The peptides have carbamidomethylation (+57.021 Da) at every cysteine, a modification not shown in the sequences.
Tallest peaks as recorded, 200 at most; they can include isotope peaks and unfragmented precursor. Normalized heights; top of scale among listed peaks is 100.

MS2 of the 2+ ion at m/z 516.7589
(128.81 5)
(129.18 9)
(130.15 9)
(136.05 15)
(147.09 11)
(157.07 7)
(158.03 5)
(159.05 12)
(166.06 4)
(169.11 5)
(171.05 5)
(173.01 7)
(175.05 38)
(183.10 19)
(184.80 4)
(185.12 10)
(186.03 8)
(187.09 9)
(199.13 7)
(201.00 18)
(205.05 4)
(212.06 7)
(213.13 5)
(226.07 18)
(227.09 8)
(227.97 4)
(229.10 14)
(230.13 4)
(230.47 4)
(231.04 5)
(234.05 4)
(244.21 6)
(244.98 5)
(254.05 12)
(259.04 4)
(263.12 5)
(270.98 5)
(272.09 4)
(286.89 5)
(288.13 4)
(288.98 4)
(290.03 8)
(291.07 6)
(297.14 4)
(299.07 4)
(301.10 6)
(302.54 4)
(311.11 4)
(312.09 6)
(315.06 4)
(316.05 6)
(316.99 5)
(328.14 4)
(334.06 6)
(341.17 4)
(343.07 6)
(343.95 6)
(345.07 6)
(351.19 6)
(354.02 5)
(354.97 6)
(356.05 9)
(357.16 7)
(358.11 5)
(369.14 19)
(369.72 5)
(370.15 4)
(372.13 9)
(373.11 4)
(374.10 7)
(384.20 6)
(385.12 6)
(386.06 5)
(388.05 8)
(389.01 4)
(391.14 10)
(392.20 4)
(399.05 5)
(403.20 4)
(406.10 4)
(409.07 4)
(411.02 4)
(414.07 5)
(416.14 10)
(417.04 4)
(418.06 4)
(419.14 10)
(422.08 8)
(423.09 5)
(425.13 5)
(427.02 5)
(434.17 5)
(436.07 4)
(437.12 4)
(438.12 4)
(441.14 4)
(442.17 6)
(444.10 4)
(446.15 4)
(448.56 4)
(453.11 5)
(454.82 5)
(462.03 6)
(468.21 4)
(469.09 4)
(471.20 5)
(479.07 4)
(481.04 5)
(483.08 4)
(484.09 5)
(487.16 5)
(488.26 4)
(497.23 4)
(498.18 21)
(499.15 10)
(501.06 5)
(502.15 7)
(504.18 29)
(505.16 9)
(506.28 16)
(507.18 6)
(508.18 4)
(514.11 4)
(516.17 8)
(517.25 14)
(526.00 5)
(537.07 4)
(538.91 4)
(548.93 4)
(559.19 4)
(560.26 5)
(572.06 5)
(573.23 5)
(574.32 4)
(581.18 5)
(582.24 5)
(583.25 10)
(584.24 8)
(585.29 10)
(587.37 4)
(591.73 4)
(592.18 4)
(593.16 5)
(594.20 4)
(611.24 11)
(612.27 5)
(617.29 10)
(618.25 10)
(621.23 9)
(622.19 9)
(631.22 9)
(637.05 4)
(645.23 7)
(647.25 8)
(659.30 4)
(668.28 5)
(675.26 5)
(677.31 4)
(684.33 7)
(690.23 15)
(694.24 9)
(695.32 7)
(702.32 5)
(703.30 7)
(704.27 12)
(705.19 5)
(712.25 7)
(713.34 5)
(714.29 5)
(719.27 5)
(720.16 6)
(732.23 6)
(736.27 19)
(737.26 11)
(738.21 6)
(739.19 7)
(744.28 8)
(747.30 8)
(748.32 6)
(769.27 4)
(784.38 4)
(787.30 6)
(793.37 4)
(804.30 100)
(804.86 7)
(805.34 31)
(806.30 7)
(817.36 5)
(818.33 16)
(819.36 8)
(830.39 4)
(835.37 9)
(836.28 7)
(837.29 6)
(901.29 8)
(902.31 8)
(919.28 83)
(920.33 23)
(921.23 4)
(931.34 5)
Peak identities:
  159.05 immonium W
  175.05 y1
  201.00 a2
  229.10 b2
  290.03 y2
  343.07 b4
  391.14 y3
  504.18 y4
  505.16 y4 M+1
  690.23 y5
  747.30 y6
  804.30 y7
  901.29 y8-H2O
  919.28 y8
  920.33 y8 M+1
Assignment: IDGGWLTDR (0.99)
Elemental formula: C45H69N13O15 | Calculated monoisotopic mass: 1031.5036 Da | Error: -0.3 ppm | Cleavages seen: 8 of 8 | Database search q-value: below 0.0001 | Protein: Pentapeptide repeat (Tery_0271, Q119S0)

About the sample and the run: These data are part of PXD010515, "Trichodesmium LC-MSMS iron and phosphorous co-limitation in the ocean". The biological source of the sample is Trichodesmium erythraeum IMS101. Sample details: strain: IMS101. Protein cleavage by trypsin. Spectra from Orbitrap Fusion. Fragments were measured at unit resolution, so match them within 0.5 m/z.